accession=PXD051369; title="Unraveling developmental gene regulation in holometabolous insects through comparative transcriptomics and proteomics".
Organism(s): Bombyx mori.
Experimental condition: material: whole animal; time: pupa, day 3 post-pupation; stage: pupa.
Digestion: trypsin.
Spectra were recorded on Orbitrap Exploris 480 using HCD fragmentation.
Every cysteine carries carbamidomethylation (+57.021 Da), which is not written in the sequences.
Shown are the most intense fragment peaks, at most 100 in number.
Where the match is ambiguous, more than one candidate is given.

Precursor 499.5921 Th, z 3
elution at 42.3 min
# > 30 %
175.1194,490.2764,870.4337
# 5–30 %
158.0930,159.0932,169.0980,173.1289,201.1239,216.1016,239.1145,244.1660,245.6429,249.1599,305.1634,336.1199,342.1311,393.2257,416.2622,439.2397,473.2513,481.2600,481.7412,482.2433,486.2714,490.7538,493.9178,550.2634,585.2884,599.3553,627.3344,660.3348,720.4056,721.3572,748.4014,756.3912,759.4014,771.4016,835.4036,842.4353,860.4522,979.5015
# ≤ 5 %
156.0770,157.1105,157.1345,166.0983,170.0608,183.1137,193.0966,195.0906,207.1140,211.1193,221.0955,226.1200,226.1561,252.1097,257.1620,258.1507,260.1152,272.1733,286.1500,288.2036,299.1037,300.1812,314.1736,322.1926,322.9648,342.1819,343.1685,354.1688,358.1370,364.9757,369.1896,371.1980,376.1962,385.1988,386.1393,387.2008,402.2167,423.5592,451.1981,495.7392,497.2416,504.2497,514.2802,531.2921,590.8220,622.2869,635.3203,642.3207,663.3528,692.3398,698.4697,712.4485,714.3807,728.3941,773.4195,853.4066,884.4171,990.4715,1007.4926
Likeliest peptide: IDRELENHPAFR, near certain, 99%
Precursor error: +0.9 ppm; Explained intensity: 48%; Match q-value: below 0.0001; Protein: Glutathione S-transferase 4 (692997, Q2I0J4)
Annotated peaks: 175.1194 -> y1, 393.2257 -> y3, 490.2764 -> y4, 245.6429 -> y4²⁺, 371.1980 -> y6²⁺, 423.5592 -> y10³⁺, 692.3398 -> y11²⁺, 314.1736 -> b5²⁺, 756.3912 -> b6, 870.4337 -> b7, 1007.4926 -> b8, 504.2497 -> b8²⁺, 157.1105 -> y1-H2O, 158.0930 -> y1-NH3, 305.1634 -> y2-NH3, 376.1962 -> y3-NH3, 473.2513 -> y4-NH3, 497.2416 -> b4-NH3, 853.4066 -> b7-NH3, 990.4715 -> b8-NH3, 495.7392 -> b8-NH3²⁺, 201.1239 -> a2, 728.3941 -> a6, 842.4353 -> a7, 979.5015 -> a8, 493.9178 -> parent-NH3³⁺, 169.0980 -> internal PA, 252.1097 -> internal NH, 286.1500 -> internal RE